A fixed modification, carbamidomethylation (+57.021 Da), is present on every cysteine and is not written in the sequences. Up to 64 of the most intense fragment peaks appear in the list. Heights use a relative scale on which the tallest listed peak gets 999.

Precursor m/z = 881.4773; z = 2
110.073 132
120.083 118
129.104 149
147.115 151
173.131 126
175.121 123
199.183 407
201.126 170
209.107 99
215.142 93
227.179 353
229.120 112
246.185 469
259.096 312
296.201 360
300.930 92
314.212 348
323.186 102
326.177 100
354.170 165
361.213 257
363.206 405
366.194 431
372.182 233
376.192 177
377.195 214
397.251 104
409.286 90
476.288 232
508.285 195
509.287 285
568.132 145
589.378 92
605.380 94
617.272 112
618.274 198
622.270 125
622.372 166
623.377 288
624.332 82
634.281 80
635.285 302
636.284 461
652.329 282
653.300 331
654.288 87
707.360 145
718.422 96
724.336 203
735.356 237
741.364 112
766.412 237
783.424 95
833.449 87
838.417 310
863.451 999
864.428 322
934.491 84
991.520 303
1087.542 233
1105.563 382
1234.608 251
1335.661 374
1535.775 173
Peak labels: a2 = 199.18 | y3 = 363.21 | y10 = 1105.56 | y12 = 1335.66 | b3-H2O = 296.20 | b2 = 227.18 | b3 = 314.21 | y9 = 991.52 | y11 = 1234.61 | y4 = 476.29 | y14 = 1535.78 | y1 = 175.12 | y6 = 718.42 | y5 = 589.38 | b4-H2O = 409.29 | y7 = 833.45 | y8 = 934.49
Peptide call: ILSLTENGTDEIISTR [very strong]
Modifications: none; Monoisotopic mass: 1760.9156 Da; Matched intensity: 30%; Backbone bonds with an ion: 13 of 15; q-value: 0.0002; Protein match: Global transcriptional regulator Spx (spxA, A0A1D2L8A5); Order not fixed by the main ion series: S14-T15

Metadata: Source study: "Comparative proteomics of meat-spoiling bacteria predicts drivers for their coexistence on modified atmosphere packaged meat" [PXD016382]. The protease used was trypsin. MS instrument: Q Exactive HF-X | fragmentation: HCD.